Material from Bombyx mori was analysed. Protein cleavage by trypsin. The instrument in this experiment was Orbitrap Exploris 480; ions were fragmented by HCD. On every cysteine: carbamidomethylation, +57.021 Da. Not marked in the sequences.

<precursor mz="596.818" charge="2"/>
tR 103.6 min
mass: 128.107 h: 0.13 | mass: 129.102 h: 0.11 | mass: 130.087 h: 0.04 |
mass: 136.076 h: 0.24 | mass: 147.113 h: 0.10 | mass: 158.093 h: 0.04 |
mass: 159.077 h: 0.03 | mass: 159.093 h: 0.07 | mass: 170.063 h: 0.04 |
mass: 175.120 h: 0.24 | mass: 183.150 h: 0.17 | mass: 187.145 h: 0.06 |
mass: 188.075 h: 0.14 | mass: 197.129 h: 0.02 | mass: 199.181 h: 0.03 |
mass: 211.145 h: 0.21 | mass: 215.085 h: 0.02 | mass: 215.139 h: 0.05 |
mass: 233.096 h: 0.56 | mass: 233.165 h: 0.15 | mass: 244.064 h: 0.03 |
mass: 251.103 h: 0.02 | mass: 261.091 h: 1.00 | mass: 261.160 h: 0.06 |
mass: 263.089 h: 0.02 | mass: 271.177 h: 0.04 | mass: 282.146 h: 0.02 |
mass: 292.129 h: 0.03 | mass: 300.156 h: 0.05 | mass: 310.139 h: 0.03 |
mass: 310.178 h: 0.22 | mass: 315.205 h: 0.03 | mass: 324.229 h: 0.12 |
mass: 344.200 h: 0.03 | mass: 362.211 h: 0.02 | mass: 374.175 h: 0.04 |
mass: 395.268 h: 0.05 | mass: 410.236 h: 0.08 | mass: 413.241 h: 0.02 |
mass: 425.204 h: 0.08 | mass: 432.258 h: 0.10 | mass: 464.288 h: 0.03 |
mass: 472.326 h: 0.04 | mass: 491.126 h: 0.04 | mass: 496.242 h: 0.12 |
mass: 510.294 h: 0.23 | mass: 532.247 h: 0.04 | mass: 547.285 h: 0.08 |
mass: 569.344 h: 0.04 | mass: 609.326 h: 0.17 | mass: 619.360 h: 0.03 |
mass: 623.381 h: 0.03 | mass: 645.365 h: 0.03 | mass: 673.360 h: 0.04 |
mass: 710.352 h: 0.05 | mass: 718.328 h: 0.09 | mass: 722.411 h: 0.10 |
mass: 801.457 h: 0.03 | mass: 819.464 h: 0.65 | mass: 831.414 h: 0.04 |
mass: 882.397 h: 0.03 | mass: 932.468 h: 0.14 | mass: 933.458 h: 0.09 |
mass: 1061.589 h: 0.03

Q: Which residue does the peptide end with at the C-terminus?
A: Lysine [K].

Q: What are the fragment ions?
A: 129.102 y(1)-H2O; 130.087 y(1)-NH3; 136.076 immonium Y; 147.113 y(1); 183.150 IP-CO internal; 211.145 IP internal; 233.096 a(2); 261.091 b(2); 300.156 LAD internal; 310.178 y(2); 324.229 IPL internal; 374.175 b(3); 395.268 PLLA internal; 410.236 y(7)^2; 413.241 LLAD internal; 425.204 y(3); 496.242 y(4); 510.294 PLLAD internal; 609.326 y(5); 673.360 PLLADY internal; 722.411 y(6); 801.457 y(7)-H2O; 819.464 y(7); 1061.589 y(9)

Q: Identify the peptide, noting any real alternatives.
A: MEIPLLADYK 99%
Probable second peptide in the scan: FITLWENNR (2+, m/z 596.81): 175.120 y(1); 261.160 b(2); 362.211 b(3); 532.247 y(4); 718.328 y(5); 831.414 y(6)